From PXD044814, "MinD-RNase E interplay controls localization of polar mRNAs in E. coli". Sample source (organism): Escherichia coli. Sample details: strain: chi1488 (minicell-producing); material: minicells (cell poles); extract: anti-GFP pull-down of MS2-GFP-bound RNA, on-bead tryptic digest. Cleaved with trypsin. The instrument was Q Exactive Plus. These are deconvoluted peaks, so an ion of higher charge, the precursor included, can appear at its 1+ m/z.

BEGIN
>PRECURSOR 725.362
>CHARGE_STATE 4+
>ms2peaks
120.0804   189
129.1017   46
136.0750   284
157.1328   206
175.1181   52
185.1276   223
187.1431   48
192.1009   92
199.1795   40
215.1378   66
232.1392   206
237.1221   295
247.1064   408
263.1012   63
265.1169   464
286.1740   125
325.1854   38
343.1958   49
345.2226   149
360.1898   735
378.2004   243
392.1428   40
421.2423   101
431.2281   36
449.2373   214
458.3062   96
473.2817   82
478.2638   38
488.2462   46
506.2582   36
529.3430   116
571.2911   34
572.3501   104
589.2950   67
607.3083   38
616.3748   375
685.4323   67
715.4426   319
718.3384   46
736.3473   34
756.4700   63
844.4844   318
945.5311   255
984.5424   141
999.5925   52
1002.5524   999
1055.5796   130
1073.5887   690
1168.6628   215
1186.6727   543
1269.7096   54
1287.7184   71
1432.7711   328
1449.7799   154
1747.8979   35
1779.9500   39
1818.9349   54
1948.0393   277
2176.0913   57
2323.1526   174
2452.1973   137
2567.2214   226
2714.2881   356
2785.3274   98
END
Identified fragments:
ion	m/z
y(1)	175.1181
y(5)	473.2817
y(6)	572.3501
y(7)	685.4323
y(8)	756.4700
y(10)	999.5925
y(17)	1747.8979
y(18)	1818.9349
y(21)	2176.0913
y(22)	2323.1526
y(23)	2452.1973
y(24)	2567.2214
y(25)	2714.2881
y(26)	2785.3274
b(2)	185.1276
a(2)	157.1328
int. FDE	392.1428
immonium F	120.0804
immonium Y	136.0750
Likeliest peptide: LAFDEFDELAGDRAYADDKAIVGGIAR
P(correct): 0.99
Molecular formula: C128H196N34O43
Matched intensity: 22%
Bonds covered: 14 of 26
Protein: Acetyl-coenzyme A carboxylase carboxyl transferase subunit alpha (accA, P0ABD6)
Species: Escherichia coli
Neutral mass: 2897.419 Da
Residues whose order the peaks leave open: D7-L9, G11-D17, D18-K19, G23-A26